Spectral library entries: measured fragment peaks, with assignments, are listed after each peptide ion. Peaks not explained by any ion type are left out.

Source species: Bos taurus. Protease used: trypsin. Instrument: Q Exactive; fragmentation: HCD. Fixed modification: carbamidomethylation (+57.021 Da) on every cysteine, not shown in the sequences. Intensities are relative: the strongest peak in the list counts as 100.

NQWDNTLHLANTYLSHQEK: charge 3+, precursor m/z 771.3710
<peaks>
- mz = 147.113; rel = 22; annotation = y1
- mz = 159.092; rel = 22; annotation = Imm-W
- mz = 187.144; rel = 12; annotation = int(TL-CO)
- mz = 215.139; rel = 17; annotation = int(TL)
- mz = 226.082; rel = 53; annotation = b2-NH3
- mz = 243.108; rel = 64; annotation = b2
- mz = 404.214; rel = 13; annotation = y3
- mz = 628.303; rel = 29; annotation = y5
- mz = 720.863; rel = 19; annotation = y12(2+)
- mz = 721.364; rel = 22; annotation = y12(2+) iso1
- mz = 741.383; rel = 20; annotation = y6
- mz = 884.945; rel = 16; annotation = y15(2+)
- mz = 904.456; rel = 20; annotation = y7
- mz = 942.467; rel = 40; annotation = y16(2+)
- mz = 1026.993; rel = 26; annotation = y17-NH3(2+)
- mz = 1035.507; rel = 100; annotation = y17(2+)
- mz = 1190.577; rel = 25; annotation = y10
- mz = 1303.656; rel = 17; annotation = y11
</peaks>
ID confidence: firm

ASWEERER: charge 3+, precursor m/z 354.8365
<peaks>
- mz = 141.065; rel = 9; annotation = b2-H2O
- mz = 159.077; rel = 12; annotation = b2
- mz = 159.092; rel = 19; annotation = Imm-W
- mz = 175.119; rel = 62; annotation = y1
- mz = 295.155; rel = 28; annotation = y4(2+)
- mz = 304.162; rel = 13; annotation = y2
- mz = 359.677; rel = 31; annotation = y5(2+)
- mz = 452.717; rel = 90; annotation = y6(2+)
- mz = 496.233; rel = 100; annotation = y7(2+)
</peaks>
ID confidence: firm

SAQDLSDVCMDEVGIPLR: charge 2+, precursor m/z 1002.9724
<peaks>
- mz = 175.119; rel = 10; annotation = y1
- mz = 244.092; rel = 15; annotation = int(QD)
- mz = 287.135; rel = 7; annotation = b3
- mz = 316.151; rel = 6; annotation = int(DLS)
- mz = 357.176; rel = 6; annotation = int(QDL)
- mz = 385.256; rel = 100; annotation = y3
- mz = 402.163; rel = 18; annotation = b4
- mz = 487.251; rel = 6; annotation = a5
- mz = 515.243; rel = 13; annotation = b5
- mz = 555.361; rel = 26; annotation = y5
- mz = 654.426; rel = 10; annotation = y6
- mz = 783.466; rel = 8; annotation = y7
- mz = 816.370; rel = 11; annotation = b8
- mz = 898.497; rel = 10; annotation = y8
- mz = 994.455; rel = 7; annotation = parent-NH3(2+)
- mz = 1029.534; rel = 11; annotation = y9
- mz = 1189.570; rel = 54; annotation = y10
- mz = 1288.631; rel = 15; annotation = y11
- mz = 1403.651; rel = 23; annotation = y12
- mz = 1490.699; rel = 42; annotation = y13
- mz = 1603.763; rel = 9; annotation = y14
- mz = 1718.801; rel = 12; annotation = y15
</peaks>
ID confidence: firm